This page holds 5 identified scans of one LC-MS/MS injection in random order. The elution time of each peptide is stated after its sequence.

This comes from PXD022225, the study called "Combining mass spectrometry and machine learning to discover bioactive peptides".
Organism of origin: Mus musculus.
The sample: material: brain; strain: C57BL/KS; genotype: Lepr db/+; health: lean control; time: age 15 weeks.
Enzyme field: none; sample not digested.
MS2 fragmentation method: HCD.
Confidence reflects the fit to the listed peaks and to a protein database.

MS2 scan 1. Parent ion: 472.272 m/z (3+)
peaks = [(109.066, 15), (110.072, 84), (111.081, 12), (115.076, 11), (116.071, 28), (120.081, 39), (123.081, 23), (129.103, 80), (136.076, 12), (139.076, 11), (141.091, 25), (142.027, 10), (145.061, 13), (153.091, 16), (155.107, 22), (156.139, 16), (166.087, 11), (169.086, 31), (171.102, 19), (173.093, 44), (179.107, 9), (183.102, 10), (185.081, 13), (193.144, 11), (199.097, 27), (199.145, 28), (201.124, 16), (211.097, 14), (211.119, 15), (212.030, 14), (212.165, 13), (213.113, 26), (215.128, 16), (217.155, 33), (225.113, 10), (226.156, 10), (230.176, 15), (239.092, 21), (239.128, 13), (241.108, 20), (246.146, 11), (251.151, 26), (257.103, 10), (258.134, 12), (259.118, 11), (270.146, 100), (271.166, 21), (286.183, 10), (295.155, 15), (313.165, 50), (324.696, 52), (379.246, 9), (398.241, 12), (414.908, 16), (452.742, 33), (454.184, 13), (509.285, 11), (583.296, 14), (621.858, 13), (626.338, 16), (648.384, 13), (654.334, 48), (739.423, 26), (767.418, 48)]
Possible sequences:
1) ARPNSGAIHLKPPG (0.99)
Peak identities: imm(H) = 110.07 | y(2) = 173.09 | b(2)-NH3 = 211.12 | y(3) = 270.15 | y(6)++ = 324.70 | int(HLK) = 379.25 | y(4) = 398.24 | b(9)++ = 452.74 | b(10)++ = 509.29 | b(6) = 583.30 | b(12)++ = 621.86 | a(7) = 626.34 | y(6) = 648.38 | b(7) = 654.33 | a(8) = 739.42 | b(8) = 767.42
Eluted at 23.3 min

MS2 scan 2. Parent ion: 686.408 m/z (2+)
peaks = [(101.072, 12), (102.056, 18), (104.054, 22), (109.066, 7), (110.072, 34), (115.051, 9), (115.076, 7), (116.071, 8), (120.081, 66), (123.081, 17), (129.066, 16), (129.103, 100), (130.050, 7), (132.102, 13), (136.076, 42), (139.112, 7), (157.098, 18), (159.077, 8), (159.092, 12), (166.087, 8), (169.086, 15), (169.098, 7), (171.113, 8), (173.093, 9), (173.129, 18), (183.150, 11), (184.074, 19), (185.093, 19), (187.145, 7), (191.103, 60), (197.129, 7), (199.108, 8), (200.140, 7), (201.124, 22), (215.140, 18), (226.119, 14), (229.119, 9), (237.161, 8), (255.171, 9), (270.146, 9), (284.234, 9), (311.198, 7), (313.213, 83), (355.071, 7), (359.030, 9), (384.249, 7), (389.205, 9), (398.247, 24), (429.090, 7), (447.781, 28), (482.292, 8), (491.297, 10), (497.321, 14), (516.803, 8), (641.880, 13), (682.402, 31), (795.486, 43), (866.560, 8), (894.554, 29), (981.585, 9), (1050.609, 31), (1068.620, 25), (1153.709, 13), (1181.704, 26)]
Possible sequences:
1) NRLIGQIVSSITA (0.99)
Peak identities: imm(Q) = 101.07 | y(2)-H2O = 173.09 | y(2) = 191.10 | int(SSIT) = 389.21 | b(7)++ = 398.25 | b(8)++ = 447.78 | b(9)-H2O++ = 482.29 | b(9)++ = 491.30 | b(4) = 497.32 | b(12)++ = 641.88 | b(6) = 682.40 | b(7) = 795.49 | a(8) = 866.56 | b(8) = 894.55 | b(9) = 981.59 | b(10)-H2O = 1050.61 | b(10) = 1068.62 | a(11) = 1153.71 | b(11) = 1181.70
Eluted at 79.0 min

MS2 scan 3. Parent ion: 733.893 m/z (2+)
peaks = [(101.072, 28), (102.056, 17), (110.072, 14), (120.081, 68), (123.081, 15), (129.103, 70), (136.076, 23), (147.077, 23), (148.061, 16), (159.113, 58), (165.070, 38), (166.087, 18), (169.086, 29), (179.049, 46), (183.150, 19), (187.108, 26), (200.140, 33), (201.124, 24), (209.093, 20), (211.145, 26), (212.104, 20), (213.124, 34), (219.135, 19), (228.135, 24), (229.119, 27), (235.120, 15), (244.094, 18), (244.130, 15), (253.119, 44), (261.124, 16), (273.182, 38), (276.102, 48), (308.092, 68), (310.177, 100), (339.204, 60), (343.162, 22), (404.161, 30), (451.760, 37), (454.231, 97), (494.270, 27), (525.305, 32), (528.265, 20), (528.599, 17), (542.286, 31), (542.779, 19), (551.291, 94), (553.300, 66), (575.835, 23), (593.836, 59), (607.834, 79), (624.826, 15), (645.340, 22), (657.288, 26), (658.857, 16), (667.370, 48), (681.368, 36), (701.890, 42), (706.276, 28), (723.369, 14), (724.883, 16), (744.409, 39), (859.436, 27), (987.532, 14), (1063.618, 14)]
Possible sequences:
1) M[Oxidation]QQKLVDKNIFS (0.99)
Peak identities: imm(Q) = 101.07 | imm(F) = 120.08 | b(2)-CH4SO = 212.10 | y(2) = 253.12 | b(2) = 276.10 | b(3) = 404.16 | b(8)++ = 494.27 | b(9)-H2O++ = 542.29 | b(9)-NH3++ = 542.78 | b(9)++ = 551.29 | b(10)++ = 607.83 | b(5) = 645.34 | b(11)++ = 681.37 | precursor-CH4SO++ = 701.89 | y(6) = 723.37 | precursor-H2O++ = 724.88 | b(6) = 744.41 | b(7) = 859.44 | b(8) = 987.53 | y(9) = 1063.62
Eluted at 38.3 min

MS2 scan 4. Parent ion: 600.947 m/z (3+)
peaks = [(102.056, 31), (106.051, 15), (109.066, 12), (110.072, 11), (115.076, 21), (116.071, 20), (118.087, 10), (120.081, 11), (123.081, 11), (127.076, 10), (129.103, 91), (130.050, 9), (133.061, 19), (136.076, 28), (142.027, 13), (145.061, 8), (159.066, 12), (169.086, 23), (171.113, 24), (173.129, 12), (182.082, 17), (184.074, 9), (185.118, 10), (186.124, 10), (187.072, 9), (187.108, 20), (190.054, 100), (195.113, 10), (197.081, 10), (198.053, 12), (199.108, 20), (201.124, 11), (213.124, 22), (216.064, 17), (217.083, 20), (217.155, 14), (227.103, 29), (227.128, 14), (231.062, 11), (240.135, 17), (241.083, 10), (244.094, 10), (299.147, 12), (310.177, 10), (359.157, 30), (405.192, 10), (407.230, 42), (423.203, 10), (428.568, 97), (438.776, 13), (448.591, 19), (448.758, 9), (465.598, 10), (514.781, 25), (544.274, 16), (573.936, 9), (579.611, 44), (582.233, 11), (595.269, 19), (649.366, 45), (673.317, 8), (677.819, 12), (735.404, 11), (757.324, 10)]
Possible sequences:
1) [Acetyl]-M[Oxidation]EKFYKENEGKPEN (0.99)
Peak identities: imm(E) = 102.06 | imm(F) = 120.08 | y(1) = 133.06 | imm(Y) = 136.08 | b(1) = 190.05 | y(2)-H2O = 244.09 | y(3) = 359.16 | y(5) = 544.27 | precursor-CH4SO+++ = 579.61 | precursor-NH3+++ = 595.27 | y(6) = 673.32 | y(11)++ = 677.82 | b(5) = 757.32
Eluted at 22.1 min

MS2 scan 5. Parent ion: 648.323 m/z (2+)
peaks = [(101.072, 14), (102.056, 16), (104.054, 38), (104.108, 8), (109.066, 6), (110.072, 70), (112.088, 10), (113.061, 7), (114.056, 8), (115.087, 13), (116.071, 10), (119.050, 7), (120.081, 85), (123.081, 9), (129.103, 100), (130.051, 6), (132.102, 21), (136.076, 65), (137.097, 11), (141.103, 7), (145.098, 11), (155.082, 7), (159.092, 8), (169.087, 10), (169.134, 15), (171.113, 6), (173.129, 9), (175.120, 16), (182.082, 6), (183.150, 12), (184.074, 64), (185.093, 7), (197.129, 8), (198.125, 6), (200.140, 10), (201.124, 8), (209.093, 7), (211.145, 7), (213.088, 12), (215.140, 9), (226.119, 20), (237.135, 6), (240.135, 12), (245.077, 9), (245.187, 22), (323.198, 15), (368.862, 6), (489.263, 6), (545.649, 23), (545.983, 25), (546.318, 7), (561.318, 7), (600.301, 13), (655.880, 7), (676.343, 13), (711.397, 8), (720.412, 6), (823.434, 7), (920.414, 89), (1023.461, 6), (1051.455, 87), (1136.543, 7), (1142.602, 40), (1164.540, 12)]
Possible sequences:
1) RQYLDEDMLL (0.99)
Peak identities: imm(Q) = 101.07 | imm(E) = 102.06 | imm(M) = 104.05 | imm(R-NH3) = 112.09 | y(1) = 132.10 | imm(Y) = 136.08 | y(2) = 245.19 | b(4) = 561.32 | b(5) = 676.34 | b(7) = 920.41 | a(8) = 1023.46 | b(8) = 1051.46 | a(9) = 1136.54 | b(9) = 1164.54
Eluted at 70.2 min